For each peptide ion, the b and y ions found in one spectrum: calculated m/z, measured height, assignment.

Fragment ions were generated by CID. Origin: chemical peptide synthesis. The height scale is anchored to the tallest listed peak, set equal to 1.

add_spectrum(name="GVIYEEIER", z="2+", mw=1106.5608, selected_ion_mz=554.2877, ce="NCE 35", peaks=[
    (175.119, 0.050, "y1"),
    (270.181, 0.270, "b3"),
    (304.162, 0.130, "y2"),
    (417.246, 0.100, "y3"),
    (419.701, 0.040, "y6²⁺"),
    (433.245, 0.130, "b4"),
    (476.243, 1.000, "y7²⁺"),
    (525.777, 0.020, "y8²⁺"),
    (546.288, 0.190, "y4"),
    (562.287, 0.030, "b5"),
    (675.331, 0.450, "y5"),
    (691.330, 0.070, "b6"),
    (804.414, 0.100, "b7"),
    (838.394, 0.760, "y6"),
    (933.456, 0.100, "b8"),
    (951.478, 0.210, "y7")
])

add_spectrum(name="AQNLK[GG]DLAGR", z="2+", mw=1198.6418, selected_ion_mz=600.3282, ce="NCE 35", peaks=[
    (175.119, 0.060, "y1"),
    (200.103, 0.330, "b2"),
    (232.140, 0.550, "y2"),
    (303.178, 0.410, "y3"),
    (314.146, 0.240, "b3"),
    (387.217, 0.030, "y6²⁺"),
    (416.262, 0.510, "y4"),
    (427.230, 0.270, "b4"),
    (443.759, 0.100, "y7²⁺"),
    (500.780, 0.970, "y8²⁺"),
    (513.272, 0.030, "b9²⁺"),
    (531.289, 0.810, "y5"),
    (564.810, 0.070, "y9²⁺"),
    (669.368, 0.310, "b5"),
    (773.426, 1.000, "y6"),
    (784.395, 0.300, "b6"),
    (886.510, 0.410, "y7"),
    (897.479, 0.270, "b7"),
    (968.516, 0.570, "b8"),
    (1000.553, 0.840, "y8"),
    (1025.537, 0.080, "b9")
])

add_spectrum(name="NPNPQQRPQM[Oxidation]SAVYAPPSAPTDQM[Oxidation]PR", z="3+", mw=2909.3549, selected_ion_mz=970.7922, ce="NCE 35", peaks=[
    (331.650, 0.020, "y5²⁺"),
    (382.174, 0.030, "y6²⁺"),
    (509.735, 0.020, "y9²⁺"),
    (547.266, 0.080, "y4"),
    (558.261, 0.020, "y10²⁺"),
    (606.788, 0.390, "y11²⁺"),
    (642.306, 0.300, "y12²⁺"),
    (662.293, 0.030, "y5"),
    (679.316, 0.020, "b6"),
    (683.320, 0.030, "b12²⁺"),
    (723.838, 0.050, "y13²⁺"),
    (732.854, 0.090, "b13²⁺"),
    (763.340, 0.030, "y6"),
    (773.372, 0.030, "y14²⁺"),
    (814.386, 0.150, "b14²⁺"),
    (835.417, 0.050, "b7"),
    (849.904, 1.000, "b15²⁺"),
    (860.393, 0.150, "y7"),
    (898.431, 0.100, "b16²⁺"),
    (931.430, 0.070, "y8"),
    (1018.462, 0.060, "y9"),
    (1025.992, 0.120, "b19²⁺"),
    (1038.480, 0.020, "y19²⁺"),
    (1115.515, 0.080, "y10"),
    (1116.530, 0.070, "y20²⁺"),
    (1125.042, 0.030, "b21²⁺"),
    (1182.556, 0.030, "b22²⁺"),
    (1212.568, 0.670, "y11"),
    (1246.585, 0.020, "b23²⁺"),
    (1283.605, 0.070, "y12"),
    (1446.668, 0.050, "y13"),
    (1545.737, 0.020, "y14"),
    (1627.765, 0.010, "b14"),
    (1698.802, 0.190, "b15")
])

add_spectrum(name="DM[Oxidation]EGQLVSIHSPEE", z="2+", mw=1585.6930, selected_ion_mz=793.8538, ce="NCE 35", peaks=[
    (263.070, 0.090, "b2"),
    (277.103, 0.030, "y2"),
    (374.156, 0.290, "y3"),
    (392.112, 0.120, "b3"),
    (449.134, 0.080, "b4"),
    (461.188, 0.280, "y4"),
    (505.761, 0.020, "y9²⁺"),
    (563.763, 0.010, "b10²⁺"),
    (577.192, 0.280, "b5"),
    (598.247, 0.940, "y5"),
    (607.280, 0.090, "b11²⁺"),
    (655.806, 0.120, "b12²⁺"),
    (662.823, 0.180, "y12²⁺"),
    (690.276, 0.620, "b6"),
    (711.331, 0.590, "y6"),
    (720.327, 0.440, "b13²⁺"),
    (736.340, 0.110, "y13²⁺"),
    (798.363, 0.700, "y7"),
    (876.377, 0.180, "b8"),
    (897.431, 1.000, "y8"),
    (989.461, 0.280, "b9"),
    (1010.515, 0.640, "y9"),
    (1126.520, 0.220, "b10"),
    (1138.574, 0.100, "y10"),
    (1195.595, 0.330, "y11"),
    (1213.552, 0.260, "b11"),
    (1310.604, 0.010, "b12"),
    (1324.638, 0.220, "y12"),
    (1439.647, 0.010, "b13")
])

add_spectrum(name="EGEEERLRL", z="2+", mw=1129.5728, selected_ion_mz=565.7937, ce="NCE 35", peaks=[
    (279.198, 0.070, "y4²⁺"),
    (288.203, 0.050, "y2"),
    (343.719, 0.170, "y5²⁺"),
    (401.287, 0.050, "y3"),
    (408.240, 0.160, "y6²⁺"),
    (445.157, 0.180, "b4"),
    (472.762, 0.020, "y7²⁺"),
    (500.246, 0.690, "b8²⁺"),
    (501.272, 0.540, "y8²⁺"),
    (557.388, 1.000, "y4"),
    (686.431, 0.010, "y5"),
    (730.300, 0.020, "b6"),
    (843.384, 0.020, "b7")
])

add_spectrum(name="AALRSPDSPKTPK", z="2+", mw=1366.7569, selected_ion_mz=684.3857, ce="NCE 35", peaks=[
    (244.166, 0.194, "y2"),
    (345.213, 0.139, "y3"),
    (412.267, 0.069, "b4"),
    (448.235, 0.028, "b9²⁺"),
    (473.308, 0.028, "y4"),
    (499.299, 0.042, "b5"),
    (512.283, 0.042, "b10²⁺"),
    (562.807, 0.611, "b11²⁺"),
    (570.361, 0.125, "y5"),
    (611.333, 0.097, "b12²⁺"),
    (613.349, 0.042, "y11²⁺"),
    (648.867, 0.028, "y12²⁺"),
    (657.393, 0.681, "y6"),
    (711.378, 1.000, "b7"),
    (798.410, 0.194, "b8"),
    (869.473, 0.056, "y8"),
    (956.505, 0.069, "y9"),
    (1023.558, 0.542, "b10"),
    (1124.606, 0.431, "b11")
])

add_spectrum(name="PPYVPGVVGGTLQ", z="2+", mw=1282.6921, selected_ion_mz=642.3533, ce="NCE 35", peaks=[
    (260.160, 0.060, "y2"),
    (358.176, 0.050, "b3"),
    (361.208, 0.020, "y3"),
    (418.230, 0.020, "y4"),
    (457.245, 0.950, "b4"),
    (475.251, 0.340, "y5"),
    (554.297, 0.050, "b5"),
    (574.320, 0.580, "y6"),
    (611.319, 0.090, "b6"),
    (673.388, 0.020, "y7"),
    (710.387, 0.650, "b7"),
    (730.409, 0.020, "y8"),
    (809.456, 0.540, "b8"),
    (827.462, 1.000, "y9"),
    (866.477, 0.050, "b9"),
    (923.499, 0.040, "b10"),
    (926.531, 0.040, "y10"),
    (1024.546, 0.150, "b11"),
    (1137.630, 0.460, "b12")
])

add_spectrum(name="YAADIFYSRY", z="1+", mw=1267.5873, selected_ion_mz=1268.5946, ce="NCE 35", peaks=[
    (421.172, 0.010, "b4"),
    (425.214, 0.010, "y3"),
    (588.278, 0.020, "y4"),
    (681.324, 0.020, "b6"),
    (735.346, 0.040, "y5"),
    (848.430, 1.000, "y6"),
    (931.420, 0.010, "b8"),
    (963.457, 0.040, "y7"),
    (1087.521, 0.520, "b9"),
    (1105.531, 0.390, "y9")
])

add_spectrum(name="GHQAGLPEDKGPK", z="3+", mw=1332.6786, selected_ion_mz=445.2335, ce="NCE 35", peaks=[
    (195.088, 0.200, "b2"),
    (215.145, 0.080, "y4²⁺"),
    (226.106, 0.020, "b5²⁺"),
    (272.658, 0.060, "y5²⁺"),
    (282.648, 0.030, "b6²⁺"),
    (301.187, 0.040, "y3"),
    (323.146, 0.040, "b3"),
    (331.174, 0.020, "b7²⁺"),
    (385.706, 1.000, "y7²⁺"),
    (394.183, 0.020, "b4"),
    (429.282, 0.060, "y4"),
    (451.205, 0.060, "b5"),
    (453.209, 0.020, "b9²⁺"),
    (470.759, 0.040, "y9²⁺"),
    (506.277, 0.130, "y10²⁺"),
    (544.309, 0.080, "y5"),
    (545.767, 0.030, "b11²⁺"),
    (564.289, 0.650, "b6"),
    (570.306, 0.430, "y11²⁺"),
    (594.294, 0.030, "b12²⁺"),
    (673.352, 0.080, "y6"),
    (770.404, 0.290, "y7"),
    (790.384, 0.020, "b8"),
    (905.411, 0.070, "b9")
])

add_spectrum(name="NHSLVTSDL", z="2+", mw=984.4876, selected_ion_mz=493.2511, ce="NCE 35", peaks=[
    (247.129, 0.230, "y2"),
    (252.109, 0.020, "b2"),
    (326.674, 0.050, "b6²⁺"),
    (334.161, 0.220, "y3"),
    (370.190, 0.020, "b7²⁺"),
    (427.704, 0.530, "b8²⁺"),
    (435.209, 0.720, "y4"),
    (436.230, 0.160, "y8²⁺"),
    (452.225, 0.110, "b4"),
    (534.277, 0.100, "y5"),
    (551.294, 1.000, "b5"),
    (652.341, 0.370, "b6"),
    (734.393, 0.010, "y7"),
    (739.373, 0.230, "b7"),
    (854.400, 0.630, "b8")
])

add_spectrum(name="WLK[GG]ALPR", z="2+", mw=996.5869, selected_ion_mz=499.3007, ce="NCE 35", peaks=[
    (175.119, 0.130, "y1"),
    (228.650, 0.030, "y4²⁺"),
    (272.172, 1.000, "y2"),
    (300.171, 0.150, "b2"),
    (349.719, 0.310, "y5²⁺"),
    (363.719, 0.020, "b5²⁺"),
    (385.256, 0.290, "y3"),
    (406.261, 0.140, "y6²⁺"),
    (412.245, 0.040, "b6²⁺"),
    (456.293, 0.850, "y4"),
    (542.309, 0.400, "b3"),
    (613.346, 0.150, "b4"),
    (698.431, 0.810, "y5"),
    (726.430, 0.440, "b5"),
    (811.515, 0.050, "y6"),
    (823.482, 0.050, "b6")
])

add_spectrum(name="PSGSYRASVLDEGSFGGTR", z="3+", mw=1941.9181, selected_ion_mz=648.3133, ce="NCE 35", peaks=[
    (185.092, 0.013, "b2"),
    (242.114, 0.026, "b3"),
    (269.143, 0.013, "y5²⁺"),
    (276.167, 0.039, "y2"),
    (312.659, 0.026, "y6²⁺"),
    (324.659, 0.052, "b6²⁺"),
    (329.146, 0.039, "b4"),
    (333.188, 0.065, "y3"),
    (341.169, 0.039, "y7²⁺"),
    (360.177, 0.065, "b7²⁺"),
    (390.210, 0.390, "y4"),
    (403.693, 0.117, "b8²⁺"),
    (405.691, 0.078, "y8²⁺"),
    (453.227, 0.234, "b9²⁺"),
    (463.204, 0.078, "y9²⁺"),
    (492.209, 0.039, "b5"),
    (509.769, 0.182, "b10²⁺"),
    (519.746, 0.091, "y10²⁺"),
    (537.278, 0.390, "y5"),
    (567.283, 0.831, "b11²⁺"),
    (569.280, 0.091, "y11²⁺"),
    (612.796, 0.169, "y12²⁺"),
    (624.310, 0.325, "y6"),
    (631.804, 0.948, "b12²⁺"),
    (660.315, 0.078, "b13²⁺"),
    (681.331, 0.753, "y7"),
    (703.831, 0.130, "b14²⁺"),
    (719.347, 0.065, "b7"),
    (726.365, 0.065, "y14²⁺"),
    (777.365, 0.130, "b15²⁺"),
    (805.876, 0.091, "b16²⁺"),
    (806.379, 0.169, "b8"),
    (807.897, 0.104, "y15²⁺"),
    (810.374, 0.377, "y8"),
    (834.387, 0.052, "b17²⁺"),
    (851.413, 0.221, "y16²⁺"),
    (879.924, 0.909, "y17²⁺"),
    (884.910, 0.078, "b18²⁺"),
    (905.448, 0.260, "b9"),
    (923.440, 1.000, "y18²⁺"),
    (925.401, 0.468, "y9"),
    (1018.532, 0.130, "b10"),
    (1038.485, 0.143, "y10"),
    (1133.559, 0.052, "b11"),
    (1262.601, 0.013, "b12")
])

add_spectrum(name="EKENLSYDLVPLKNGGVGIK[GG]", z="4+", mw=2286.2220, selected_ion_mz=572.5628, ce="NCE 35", peaks=[
    (261.156, 0.070, "y1"),
    (333.870, 0.020, "y9³⁺"),
    (351.177, 0.020, "b6²⁺"),
    (366.221, 0.170, "y10³⁺"),
    (374.240, 0.020, "y2"),
    (399.243, 0.020, "y11³⁺"),
    (431.261, 0.080, "y3"),
    (432.709, 0.030, "b7²⁺"),
    (475.280, 0.010, "y13³⁺"),
    (490.222, 0.020, "b8²⁺"),
    (500.301, 0.020, "y9²⁺"),
    (501.230, 0.010, "b4"),
    (510.612, 0.010, "b13³⁺"),
    (529.635, 0.060, "y14³⁺"),
    (530.330, 0.040, "y4"),
    (546.764, 0.090, "b9²⁺"),
    (548.827, 1.000, "y10²⁺"),
    (558.646, 0.070, "y15³⁺"),
    (587.351, 0.120, "y5"),
    (596.298, 0.300, "b10²⁺"),
    (598.362, 0.170, "y11²⁺"),
    (614.314, 0.030, "b5"),
    (619.663, 0.030, "b17³⁺"),
    (638.670, 0.020, "b18³⁺"),
    (644.373, 0.020, "y6"),
    (654.904, 0.030, "y12²⁺"),
    (676.365, 0.030, "b19³⁺"),
    (677.369, 0.020, "y18³⁺"),
    (701.346, 0.030, "b6"),
    (712.417, 0.090, "y13²⁺"),
    (720.067, 0.020, "y19³⁺"),
    (758.416, 0.020, "y7"),
    (765.414, 0.020, "b13²⁺"),
    (793.949, 0.110, "y14²⁺"),
    (837.465, 0.030, "y15²⁺"),
    (879.457, 0.060, "b16²⁺"),
    (928.991, 0.030, "b17²⁺"),
    (957.502, 0.030, "b18²⁺"),
    (979.437, 0.010, "b8"),
    (1092.521, 0.020, "b9"),
    (1191.589, 0.020, "b10")
])

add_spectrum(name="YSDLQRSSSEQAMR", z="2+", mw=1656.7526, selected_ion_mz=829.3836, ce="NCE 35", peaks=[
    (366.130, 0.030, "b3"),
    (505.255, 0.110, "y4"),
    (590.280, 0.040, "y10²⁺"),
    (634.298, 0.010, "y5"),
    (641.289, 0.010, "b11²⁺"),
    (646.822, 1.000, "y11²⁺"),
    (704.336, 0.090, "y12²⁺"),
    (721.330, 0.050, "y6"),
    (763.373, 0.060, "b6"),
    (808.362, 0.090, "y7"),
    (895.394, 0.150, "y8"),
    (1153.512, 0.090, "b10"),
    (1281.571, 0.020, "b11"),
    (1352.608, 0.030, "b12"),
    (1483.648, 0.060, "b13")
])